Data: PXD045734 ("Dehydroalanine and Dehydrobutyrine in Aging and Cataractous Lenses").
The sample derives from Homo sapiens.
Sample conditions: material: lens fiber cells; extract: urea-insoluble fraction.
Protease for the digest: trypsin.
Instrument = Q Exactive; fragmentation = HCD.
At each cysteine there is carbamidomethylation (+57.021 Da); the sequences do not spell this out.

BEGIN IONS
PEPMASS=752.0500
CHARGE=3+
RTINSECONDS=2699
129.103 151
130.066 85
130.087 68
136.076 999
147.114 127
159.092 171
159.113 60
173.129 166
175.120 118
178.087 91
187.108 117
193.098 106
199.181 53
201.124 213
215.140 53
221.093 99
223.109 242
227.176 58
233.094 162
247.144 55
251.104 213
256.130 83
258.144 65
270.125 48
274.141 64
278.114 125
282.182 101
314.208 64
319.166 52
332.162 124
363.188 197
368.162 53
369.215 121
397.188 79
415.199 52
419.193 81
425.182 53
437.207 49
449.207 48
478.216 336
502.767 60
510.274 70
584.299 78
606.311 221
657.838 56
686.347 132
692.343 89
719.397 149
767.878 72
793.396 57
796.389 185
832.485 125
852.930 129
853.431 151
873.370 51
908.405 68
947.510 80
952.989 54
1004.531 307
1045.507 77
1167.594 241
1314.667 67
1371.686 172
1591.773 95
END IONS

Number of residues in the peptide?
It contains 20 residues.

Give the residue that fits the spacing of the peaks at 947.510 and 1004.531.
Gap: 57.021 | Match: glycine (G) | Residue mass: 57.021

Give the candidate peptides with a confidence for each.
YSVSLLGYGFYGDIIKDSEK, 99%

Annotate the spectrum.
{"129.103": "y1-H2O", "130.087": "y1-NH3", "136.076": "Y immonium", "147.114": "y1", "159.113": "internal SV-CO", "173.129": "internal SL-CO", "187.108": "internal SV", "193.098": "internal GY-CO", "199.181": "internal LL-CO", "201.124": "internal SL", "221.093": "internal GY", "223.109": "a2", "227.176": "internal LL", "233.094": "b2-H2O", "251.104": "b2", "256.130": "internal SVS-H2O", "258.144": "y2-H2O", "274.141": "internal SVS", "278.114": "internal GYG", "314.208": "internal SLL", "332.162": "b3-H2O", "363.188": "y3", "368.162": "internal YGF", "419.193": "b4-H2O", "425.182": "internal GYGF", "437.207": "b4", "449.207": "internal YGDI", "478.216": "y4", "502.767": "y9^2+", "584.299": "y10^2+", "606.311": "y5", "657.838": "y11^2+", "686.347": "y12^2+", "719.397": "y6", "767.878": "y13^2+", "796.389": "y14^2+", "832.485": "y7", "852.930": "y15^2+", "853.431": "y15^2+ isotope", "947.510": "y8", "952.989": "y17^2+", "1004.531": "y9", "1045.507": "b19-H2O^2+", "1167.594": "y10", "1314.667": "y11", "1371.686": "y12", "1591.773": "y14"}